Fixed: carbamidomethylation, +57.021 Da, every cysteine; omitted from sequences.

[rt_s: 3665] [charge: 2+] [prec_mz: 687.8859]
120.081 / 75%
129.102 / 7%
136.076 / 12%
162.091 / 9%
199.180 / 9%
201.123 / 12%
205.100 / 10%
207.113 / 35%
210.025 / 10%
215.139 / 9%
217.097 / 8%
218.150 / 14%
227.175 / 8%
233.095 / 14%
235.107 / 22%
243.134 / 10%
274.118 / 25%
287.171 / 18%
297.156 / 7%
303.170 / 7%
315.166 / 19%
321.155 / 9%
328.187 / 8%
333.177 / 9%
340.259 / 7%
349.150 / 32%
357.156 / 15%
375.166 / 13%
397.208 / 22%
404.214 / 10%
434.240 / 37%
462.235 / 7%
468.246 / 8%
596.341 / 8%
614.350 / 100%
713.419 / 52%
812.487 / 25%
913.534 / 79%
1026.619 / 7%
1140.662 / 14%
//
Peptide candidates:
1. FSGGITVVPLADAK (confidence 0.99)
Elemental formula: C63H103N15O19; Mass error: +1.3 ppm; Intensity explained: 81%; Protein: Enoyl reductase (ER) domain-containing protein (PLOB_00000630, A0ABN8N8Y7); Organism: Porites lobata
Interpreted peaks: y(2)+ = 218.150, y(3)+ = 333.177, y(4)+ = 404.214, y(6)+ = 614.350, y(7)+ = 713.419, y(8)+ = 812.487, y(9)+ = 913.534, y(10)+ = 1026.619, y(12)+ = 1140.662, b(2)+ = 235.107, b(4)+ = 349.150, b(5)+ = 462.235, y(1)-H2O+ = 129.102, y(2)-NH3+ = 201.123, y(3)-H2O+ = 315.166, y(6)-H2O+ = 596.341, b(2)-H2O+ = 217.097, b(3)-H2O+ = 274.118, a(2)+ = 207.113, a(4)+ = 321.155, a(5)+ = 434.240, int IT = 215.139, int PLAD = 397.208, int PLADA = 468.246, imm. F = 120.081

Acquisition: The material is from Porites lobata. The sample: material: coral fragment; extract: host S9 post-mitochondrial protein fraction, tryptic digest. Digestion protease: trypsin. The mass spectrometer used was Q Exactive, with HCD as the fragmentation method.